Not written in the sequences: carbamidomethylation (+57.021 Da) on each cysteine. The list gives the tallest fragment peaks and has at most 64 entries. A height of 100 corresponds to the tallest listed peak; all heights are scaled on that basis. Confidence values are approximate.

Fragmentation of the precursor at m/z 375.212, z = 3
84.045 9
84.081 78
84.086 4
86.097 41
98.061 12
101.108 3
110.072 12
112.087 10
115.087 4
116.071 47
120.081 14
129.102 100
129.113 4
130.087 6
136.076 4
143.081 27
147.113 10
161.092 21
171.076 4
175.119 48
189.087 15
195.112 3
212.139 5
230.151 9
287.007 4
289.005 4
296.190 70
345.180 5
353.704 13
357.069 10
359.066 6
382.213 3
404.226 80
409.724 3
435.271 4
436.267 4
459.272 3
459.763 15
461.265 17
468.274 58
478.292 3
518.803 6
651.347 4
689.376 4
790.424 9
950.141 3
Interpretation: STKTDIFRR (almost certain, 99%)
PTMs: none; Chemical formula: C48H82N16O15; Intensity explained: 65%; Bond coverage: 7 of 8
Annotation:
84.045 9 ?
84.081 78 immonium K-NH3
84.086 4 ?
86.097 41 immonium L/I
98.061 12 ?
101.108 3 immonium K
110.072 12 ?
112.087 10 immonium R-NH3
115.087 4 ?
116.071 47 ?
120.081 14 immonium F
129.102 100 ?
129.113 4 immonium R
130.087 6 ?
136.076 4 ?
143.081 27 ?
147.113 10 ?
161.092 21 a(2)
171.076 4 b(2)-H2O
175.119 48 y(1)
189.087 15 b(2)
195.112 3 ?
212.139 5 internal TK-H2O
230.151 9 internal TK
287.007 4 ?
289.005 4 ?
296.190 70 y(4)(2+)
345.180 5 internal KTD
353.704 13 y(5)(2+)
357.069 10 ?
359.066 6 ?
382.213 3 ?
404.226 80 y(6)(2+)
409.724 3 ?
435.271 4 ?
436.267 4 ?
459.272 3 y(7)-H2O(2+)
459.763 15 y(7)-NH3(2+)
461.265 17 y(3)-NH3
468.274 58 y(7)(2+)
478.292 3 y(3)
518.803 6 y(8)(2+)
651.347 4 ?
689.376 4 y(5)-NH3
790.424 9 y(6)-NH3
950.141 3 ?

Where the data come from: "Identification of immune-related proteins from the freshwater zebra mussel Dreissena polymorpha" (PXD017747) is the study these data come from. Taxonomy: Dreissena polymorpha. Proteins were subjected to digestion with trypsin. The instrument in this experiment was Q Exactive HF.